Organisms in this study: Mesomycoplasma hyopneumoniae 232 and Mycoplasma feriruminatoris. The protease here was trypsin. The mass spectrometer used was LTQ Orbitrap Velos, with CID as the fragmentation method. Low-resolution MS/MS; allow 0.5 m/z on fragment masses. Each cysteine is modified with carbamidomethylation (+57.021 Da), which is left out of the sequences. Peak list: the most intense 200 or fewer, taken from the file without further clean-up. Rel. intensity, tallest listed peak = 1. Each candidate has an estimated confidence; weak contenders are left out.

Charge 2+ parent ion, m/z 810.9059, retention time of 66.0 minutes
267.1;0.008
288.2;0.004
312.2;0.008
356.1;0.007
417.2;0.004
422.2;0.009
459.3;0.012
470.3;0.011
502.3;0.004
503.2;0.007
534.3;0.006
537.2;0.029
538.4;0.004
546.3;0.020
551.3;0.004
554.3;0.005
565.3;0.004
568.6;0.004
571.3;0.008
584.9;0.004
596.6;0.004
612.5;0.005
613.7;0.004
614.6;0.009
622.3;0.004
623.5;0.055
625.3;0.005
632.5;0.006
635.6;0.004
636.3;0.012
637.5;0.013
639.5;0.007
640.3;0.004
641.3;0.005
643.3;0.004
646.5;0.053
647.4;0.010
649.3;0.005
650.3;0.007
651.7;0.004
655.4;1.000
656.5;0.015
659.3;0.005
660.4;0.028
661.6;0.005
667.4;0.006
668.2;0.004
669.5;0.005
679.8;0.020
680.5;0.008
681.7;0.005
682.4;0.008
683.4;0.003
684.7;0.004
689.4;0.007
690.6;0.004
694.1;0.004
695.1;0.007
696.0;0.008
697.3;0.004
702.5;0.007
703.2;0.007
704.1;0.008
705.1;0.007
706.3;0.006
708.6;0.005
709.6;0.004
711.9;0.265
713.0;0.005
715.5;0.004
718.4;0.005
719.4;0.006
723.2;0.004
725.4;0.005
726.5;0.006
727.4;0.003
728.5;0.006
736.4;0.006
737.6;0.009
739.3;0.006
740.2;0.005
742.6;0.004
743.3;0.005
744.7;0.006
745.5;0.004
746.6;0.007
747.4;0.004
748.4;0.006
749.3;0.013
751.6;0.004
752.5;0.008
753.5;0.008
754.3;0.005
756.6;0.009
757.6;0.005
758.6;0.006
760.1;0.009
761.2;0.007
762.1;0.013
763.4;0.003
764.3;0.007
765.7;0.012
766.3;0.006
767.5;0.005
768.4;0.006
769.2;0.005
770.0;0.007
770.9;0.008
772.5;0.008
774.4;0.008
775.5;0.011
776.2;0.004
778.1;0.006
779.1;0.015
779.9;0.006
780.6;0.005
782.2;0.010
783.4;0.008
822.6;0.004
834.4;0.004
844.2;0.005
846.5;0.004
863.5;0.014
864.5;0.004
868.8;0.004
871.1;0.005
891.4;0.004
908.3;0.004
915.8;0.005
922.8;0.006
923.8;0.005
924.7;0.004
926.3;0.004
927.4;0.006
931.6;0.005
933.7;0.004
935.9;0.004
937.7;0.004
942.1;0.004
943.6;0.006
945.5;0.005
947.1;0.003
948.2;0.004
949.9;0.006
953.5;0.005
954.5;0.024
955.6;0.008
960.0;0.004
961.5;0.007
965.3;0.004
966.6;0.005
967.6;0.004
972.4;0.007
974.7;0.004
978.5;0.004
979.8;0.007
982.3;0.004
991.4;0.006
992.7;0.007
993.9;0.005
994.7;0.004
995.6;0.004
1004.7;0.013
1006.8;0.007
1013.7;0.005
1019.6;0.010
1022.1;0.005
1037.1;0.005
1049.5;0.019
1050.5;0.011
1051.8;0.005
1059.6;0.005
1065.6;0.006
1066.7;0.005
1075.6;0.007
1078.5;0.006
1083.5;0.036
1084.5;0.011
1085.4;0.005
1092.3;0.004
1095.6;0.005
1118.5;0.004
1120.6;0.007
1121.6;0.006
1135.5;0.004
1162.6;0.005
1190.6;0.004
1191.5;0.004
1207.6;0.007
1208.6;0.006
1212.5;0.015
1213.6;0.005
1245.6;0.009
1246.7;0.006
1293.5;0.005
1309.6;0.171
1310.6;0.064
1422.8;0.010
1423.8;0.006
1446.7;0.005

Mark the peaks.
660.4 is y6+; 954.5 is y8+; 1083.5 is y9+; 1309.6 is y11+; 655.4 is y11++; 711.9 is y12++; 646.5 is y11-H2O++; 955.6 is y8+ 13C; 1084.5 is y9+ 13C; 1310.6 is y11+ 13C

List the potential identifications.
VVIPEEM[Oxidation]FNSGNIR, probability 99%

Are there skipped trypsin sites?
None were missed.

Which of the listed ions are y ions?
y6, y8, y9, y11 and y12.

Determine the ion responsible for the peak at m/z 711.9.
Identity of m/z 711.9: y12++ - the last 12 residues (IPEEMFNSGNIR), charge 2+.

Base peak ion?
mz=655.4; ion=y11++; description=the last 11 residues (PEEMFNSGNIR), charge 2+